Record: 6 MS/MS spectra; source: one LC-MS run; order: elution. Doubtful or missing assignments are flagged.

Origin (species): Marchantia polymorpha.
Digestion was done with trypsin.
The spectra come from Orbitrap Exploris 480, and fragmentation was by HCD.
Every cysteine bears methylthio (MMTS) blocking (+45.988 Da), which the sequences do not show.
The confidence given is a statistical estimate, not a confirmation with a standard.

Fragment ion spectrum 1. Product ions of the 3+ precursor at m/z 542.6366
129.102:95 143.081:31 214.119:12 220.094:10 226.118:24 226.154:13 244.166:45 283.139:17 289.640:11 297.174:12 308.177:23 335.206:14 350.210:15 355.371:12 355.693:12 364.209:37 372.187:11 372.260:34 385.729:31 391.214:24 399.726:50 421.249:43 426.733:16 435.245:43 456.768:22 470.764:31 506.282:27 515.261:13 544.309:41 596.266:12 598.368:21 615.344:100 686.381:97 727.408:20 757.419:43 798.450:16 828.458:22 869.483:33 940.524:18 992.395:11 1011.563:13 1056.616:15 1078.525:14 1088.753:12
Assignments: y2 +PK 244.17; y3 +K 372.26; y5 +GD 544.31; y6 +A 615.34; y6²⁺ 308.18; y7 +A 686.38; y8 +A 757.42; y9 +A 828.46; b5 598.37; b6 +E 727.41; b6²⁺ 364.21; b7 +A 798.45; b7²⁺ 399.73; b8 +A 869.48; b8²⁺ 435.25; b9 +A 940.52; b9²⁺ 470.76; b10 +A 1011.56; b10²⁺ 506.28; y1-H2O 129.10; y2-H2O 226.15; b6-NH3²⁺ 355.69; b7-NH3²⁺ 391.21; b8-NH3²⁺ 426.73; internal-AA 143.08; internal-AAA 214.12; internal-AGDK 372.19
Top candidate: KK[Methyl]QQAEAAAAAGDKPK
Chance of being right: 75%
Runners-up: K[Methyl]KQQAEAAAAAGDKPK - 10%
Localization is not certain.
Source protein: Lysine--tRNA ligase (AXG93_1862s1350, A0A176W7Y4) | Location: 53-68 | Protein's organism: Marchantia polymorpha | Observed mass: 1624.888 Da

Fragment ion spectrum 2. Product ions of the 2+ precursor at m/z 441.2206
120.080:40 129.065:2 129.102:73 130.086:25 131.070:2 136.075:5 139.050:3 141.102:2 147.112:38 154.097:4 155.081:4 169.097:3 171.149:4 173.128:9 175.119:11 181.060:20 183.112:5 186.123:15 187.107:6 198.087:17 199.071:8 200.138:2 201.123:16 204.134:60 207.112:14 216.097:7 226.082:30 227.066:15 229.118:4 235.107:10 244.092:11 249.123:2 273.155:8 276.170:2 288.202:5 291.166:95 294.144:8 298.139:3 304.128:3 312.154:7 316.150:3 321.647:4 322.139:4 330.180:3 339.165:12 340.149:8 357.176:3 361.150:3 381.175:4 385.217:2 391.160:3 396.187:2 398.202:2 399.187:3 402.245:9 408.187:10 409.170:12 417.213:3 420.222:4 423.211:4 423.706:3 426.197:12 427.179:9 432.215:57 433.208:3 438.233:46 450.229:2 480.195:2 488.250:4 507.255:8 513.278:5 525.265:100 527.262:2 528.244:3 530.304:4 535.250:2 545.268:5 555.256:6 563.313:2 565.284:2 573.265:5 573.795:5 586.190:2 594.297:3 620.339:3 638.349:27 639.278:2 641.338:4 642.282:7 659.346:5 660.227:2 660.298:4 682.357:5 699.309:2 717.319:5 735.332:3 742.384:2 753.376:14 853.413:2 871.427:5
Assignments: y1 +K 147.11; y2 +G 204.13; y3 +S 291.17; y4 +F 438.23; y5 +S 525.27; y6 +L 638.35; y7 +D 753.38; b2 +QD 244.09; b3 +L 357.18; b7 735.33; y1-H2O 129.10; y1-NH3 130.09; y2-H2O 186.12; y2-NH3 187.11; y3-H2O 273.16; y4-H2O 420.22; y5-H2O 507.26; y6-H2O 620.34; b2-H2O 226.08; b2-NH3 227.07; b3-H2O 339.17; b3-NH3 340.15; b4-H2O 426.20; b4-NH3 427.18; b5-H2O 573.27; b6-H2O 660.30; b7-H2O 717.32; a2 216.10; precursor-H2O²⁺ 432.22; internal-LS-CO 173.13; internal-LS-H2O 183.11; internal-LS 201.12; internal-SF-CO 207.11; internal-DL 229.12; internal-SF 235.11; internal-DLS-H2O 298.14; internal-SFS-H2O 304.13; internal-DLS 316.15; internal-SFS 322.14; imm(F) 120.08
Top candidate: QDLSFSGK
Chance of being right: 99%
Modifications: none | Precursor mass error: -2.7 ppm | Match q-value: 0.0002 | Observed mass: 880.427 Da | Termini: one end was not made by the enzyme

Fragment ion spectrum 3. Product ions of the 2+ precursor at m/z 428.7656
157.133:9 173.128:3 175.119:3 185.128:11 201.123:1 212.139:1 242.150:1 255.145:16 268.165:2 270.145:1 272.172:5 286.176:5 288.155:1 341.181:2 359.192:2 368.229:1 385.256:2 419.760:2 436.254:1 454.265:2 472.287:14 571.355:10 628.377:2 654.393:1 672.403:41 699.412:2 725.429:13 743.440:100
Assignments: y1 +R 175.12; y5 571.36; y6 +T 672.40; y7 +A 743.44; b2 +LA 185.13; b3 +T 286.18; y6-H2O 654.39; y7-H2O 725.43; b3-H2O 268.17; a2 157.13; precursor-H2O²⁺ 419.76; internal-LS-CO 173.13; internal-LS 201.12
Top candidate: LATT[Dehydrated]LSLR
Chance of being right: 50%
Runners-up: LATTLS[Dehydrated]LR - 35%
Localization is not certain.
Observed mass: 855.517 Da

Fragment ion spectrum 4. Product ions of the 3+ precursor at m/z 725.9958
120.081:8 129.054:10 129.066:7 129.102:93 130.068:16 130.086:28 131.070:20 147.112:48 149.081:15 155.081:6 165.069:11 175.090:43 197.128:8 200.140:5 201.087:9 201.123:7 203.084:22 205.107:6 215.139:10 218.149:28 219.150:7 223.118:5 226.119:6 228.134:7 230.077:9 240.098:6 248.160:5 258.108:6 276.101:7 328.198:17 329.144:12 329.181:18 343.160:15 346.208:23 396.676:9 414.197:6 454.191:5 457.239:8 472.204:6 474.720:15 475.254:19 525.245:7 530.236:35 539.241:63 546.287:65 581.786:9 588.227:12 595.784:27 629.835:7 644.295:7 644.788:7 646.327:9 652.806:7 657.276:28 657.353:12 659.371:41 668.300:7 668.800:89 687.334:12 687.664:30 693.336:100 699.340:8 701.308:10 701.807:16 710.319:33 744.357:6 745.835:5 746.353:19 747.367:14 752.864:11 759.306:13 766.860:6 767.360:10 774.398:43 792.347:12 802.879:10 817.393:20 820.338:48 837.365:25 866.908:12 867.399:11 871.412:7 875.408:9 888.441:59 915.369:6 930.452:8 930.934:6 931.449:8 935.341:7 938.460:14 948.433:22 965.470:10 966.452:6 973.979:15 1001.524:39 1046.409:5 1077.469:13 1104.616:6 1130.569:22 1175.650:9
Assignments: y1 +K 147.11; y2 +A 218.15; y3 +Q 346.21; y4 +E 475.25; y5 +A 546.29; y6 +I 659.37; y7 +D 774.40; y8 +N 888.44; y9 +L 1001.52; y10 +E 1130.57; y11²⁺ +K 629.84; b2 +MA 203.08; b9 1046.41; b10²⁺ +E 588.23; b13²⁺ +LND 759.31; y1-H2O 129.10; y1-NH3 130.09; y2-H2O 200.14; y2-NH3 201.12; y3-H2O 328.20; y3-NH3 329.18; y4-H2O 457.24; y8-NH3 871.41; y17-H3PO4²⁺ 938.46; y18-H3PO4²⁺ 973.98; b7-H3PO4 657.28; b7-H3PO4²⁺ 329.14; b8-H3PO4 820.34; b9-H3PO4 948.43; b9-H3PO4²⁺ 474.72; b10-H3PO4 1077.47; b10-H3PO4²⁺ 539.24; b11-H3PO4²⁺ 595.78; b12-H3PO4²⁺ 652.81; b13-H3PO4²⁺ 710.32; b14-H3PO4²⁺ 766.86; b16-H3PO4²⁺ 866.91; b17-H3PO4²⁺ 930.93; b18-H3PO4²⁺ 966.45; a2 175.09; precursor-H3PO4³⁺ 693.34; internal-AG 129.07; internal-AE 201.09; internal-LN 228.13; internal-ND 230.08; internal-EQ-H2O 240.10; internal-EQ 258.11; internal-LND 343.16; internal-NDIA 414.20; internal-ELND 472.20; b14-H3PO4²⁺+i 767.36
Top candidate: MAGDRGS[Phospho]YKELNDIAEQAK
Chance of being right: 95%
Modifications: phosphorylation on S7 | Precursor mass error: -0.5 ppm | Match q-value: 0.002 | Observed mass: 2174.966 Da

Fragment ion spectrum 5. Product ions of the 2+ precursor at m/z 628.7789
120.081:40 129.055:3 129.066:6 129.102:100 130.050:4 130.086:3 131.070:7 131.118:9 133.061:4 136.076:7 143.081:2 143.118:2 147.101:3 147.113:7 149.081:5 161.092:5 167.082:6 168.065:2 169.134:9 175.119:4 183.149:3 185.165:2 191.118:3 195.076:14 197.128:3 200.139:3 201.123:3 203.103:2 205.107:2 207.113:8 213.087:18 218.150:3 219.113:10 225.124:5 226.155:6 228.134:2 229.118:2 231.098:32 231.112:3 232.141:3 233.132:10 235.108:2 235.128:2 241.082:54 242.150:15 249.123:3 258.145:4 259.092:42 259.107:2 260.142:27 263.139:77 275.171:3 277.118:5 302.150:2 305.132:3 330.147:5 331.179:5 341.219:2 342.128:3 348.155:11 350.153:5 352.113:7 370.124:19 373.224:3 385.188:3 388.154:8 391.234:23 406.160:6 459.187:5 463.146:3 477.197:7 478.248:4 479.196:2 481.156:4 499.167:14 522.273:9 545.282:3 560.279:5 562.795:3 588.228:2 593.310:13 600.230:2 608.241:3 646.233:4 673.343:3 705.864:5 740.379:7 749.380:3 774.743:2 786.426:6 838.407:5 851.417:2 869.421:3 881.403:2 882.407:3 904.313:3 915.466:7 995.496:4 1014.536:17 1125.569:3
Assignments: y2 +PF 263.14; y3 +K 391.23; y4 +M 522.27; y5 +A 593.31; y6 +F 740.38; y7 +E 869.42; b2 +EE 259.09; y3-H2O 373.22; y7-H2O 851.42; b2-H2O 241.08; b3-H2O 370.12; b4-H2O 499.17; b5-H2O 646.23; a2 231.10; internal-EFA-H2O 330.15; internal-AMK 331.18; internal-EFA 348.16; internal-FAM 350.15; internal-EEF 406.16; internal-EEFA 477.20; internal-FAMK 478.25; internal-EFAM 479.20; imm(F) 120.08
Top candidate: EEEEFAMKPF
Chance of being right: 99%
Modifications: none | Precursor mass error: +0.1 ppm | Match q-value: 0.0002 | Observed mass: 1255.543 Da | Termini: one end was not made by the enzyme

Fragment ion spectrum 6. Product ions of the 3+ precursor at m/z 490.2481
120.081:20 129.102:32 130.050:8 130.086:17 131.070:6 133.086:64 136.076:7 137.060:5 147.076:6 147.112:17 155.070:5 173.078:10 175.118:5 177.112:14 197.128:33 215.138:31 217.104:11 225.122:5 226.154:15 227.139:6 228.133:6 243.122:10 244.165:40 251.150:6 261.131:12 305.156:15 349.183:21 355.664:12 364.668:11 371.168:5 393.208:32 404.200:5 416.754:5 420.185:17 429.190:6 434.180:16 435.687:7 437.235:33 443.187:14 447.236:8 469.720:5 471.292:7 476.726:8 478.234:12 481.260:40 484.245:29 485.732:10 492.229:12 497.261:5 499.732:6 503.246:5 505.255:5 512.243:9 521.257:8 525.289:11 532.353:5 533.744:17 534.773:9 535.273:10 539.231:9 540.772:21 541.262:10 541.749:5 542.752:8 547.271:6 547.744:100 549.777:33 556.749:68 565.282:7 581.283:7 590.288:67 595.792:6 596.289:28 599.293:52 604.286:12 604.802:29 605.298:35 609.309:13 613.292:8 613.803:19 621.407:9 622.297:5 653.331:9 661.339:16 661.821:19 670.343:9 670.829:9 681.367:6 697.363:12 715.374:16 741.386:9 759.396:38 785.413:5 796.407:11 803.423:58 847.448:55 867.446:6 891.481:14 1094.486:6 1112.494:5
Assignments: y1 +K 147.11; y2 +P 244.17; y4 +NL 471.29; y9²⁺ 549.78; y10²⁺ +Q 613.80; y11²⁺ +L 670.34; y11³⁺ 447.24; b5 605.30; b9 1112.49; y1-H2O 129.10; y1-NH3 130.09; y2-H2O 226.15; y2-NH3 227.14; y8-H2O²⁺ 497.26; y9-H2O²⁺ 540.77; y9-NH3²⁺ 541.26; y10-H2O²⁺ 604.80; y11-H2O²⁺ 661.34; b2-H2O 225.12; b9-H2O 1094.49; a2 215.14; precursor-H2O³⁺ 484.25; imm(F) 120.08
Top candidate: ELQSFLELNLPK, carrying a calcium ion in place of two protons (+37.947 Da) at an undetermined site
Chance of being right: 90%
Source protein: Nucleolar protein 56 (AXG93_2415s1090, A0A176VUP9) | Location: 118-129 | Protein's organism: Marchantia polymorpha | Observed mass: 1467.722 Da